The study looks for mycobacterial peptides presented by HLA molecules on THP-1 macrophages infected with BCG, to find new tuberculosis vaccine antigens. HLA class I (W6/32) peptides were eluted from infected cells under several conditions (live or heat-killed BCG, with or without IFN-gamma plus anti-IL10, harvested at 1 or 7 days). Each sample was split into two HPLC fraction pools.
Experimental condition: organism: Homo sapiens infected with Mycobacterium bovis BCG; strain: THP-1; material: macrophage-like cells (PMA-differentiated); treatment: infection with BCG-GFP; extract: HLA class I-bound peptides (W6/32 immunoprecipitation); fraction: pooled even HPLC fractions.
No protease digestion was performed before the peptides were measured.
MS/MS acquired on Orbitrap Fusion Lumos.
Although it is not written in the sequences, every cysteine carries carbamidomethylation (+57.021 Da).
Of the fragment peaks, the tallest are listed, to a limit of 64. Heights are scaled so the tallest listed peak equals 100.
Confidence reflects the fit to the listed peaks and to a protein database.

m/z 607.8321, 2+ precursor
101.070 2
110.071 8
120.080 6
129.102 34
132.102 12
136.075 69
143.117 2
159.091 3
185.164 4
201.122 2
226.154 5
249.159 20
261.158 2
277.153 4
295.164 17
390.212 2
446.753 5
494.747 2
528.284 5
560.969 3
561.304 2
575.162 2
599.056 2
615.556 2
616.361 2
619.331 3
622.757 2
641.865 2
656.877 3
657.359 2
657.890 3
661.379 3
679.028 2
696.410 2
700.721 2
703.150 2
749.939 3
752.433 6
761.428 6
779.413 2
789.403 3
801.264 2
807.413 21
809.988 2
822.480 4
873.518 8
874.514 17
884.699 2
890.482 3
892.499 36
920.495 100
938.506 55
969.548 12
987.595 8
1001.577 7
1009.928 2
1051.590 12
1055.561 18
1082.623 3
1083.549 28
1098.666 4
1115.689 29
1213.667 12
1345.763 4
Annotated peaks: 132.10: y1, 295.16: y2, 752.43: y6, 938.51: y7, 1051.59: y8, 277.15: b2, 619.33: b4, 807.41: b6, 920.50: b7, 1083.55: b8, 789.40: b6-H2O, 249.16: a2, 779.41: a6, 892.50: a7, 1055.56: a8, 201.12: internal SL, 136.08: Imm-Y, 159.09: Imm-W
Match: YLWRTSLYL (secure, 99%)
Chemical formula: C60H87N13O14 | Theoretical neutral mass: 1213.6495 Da | Precursor error: +0.1 ppm | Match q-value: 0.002 | Protein match: Solute carrier family 25 member 3 (SLC25A3, Q00325) | Residues: 158-166 | Order not shown by the fragments: T5-S6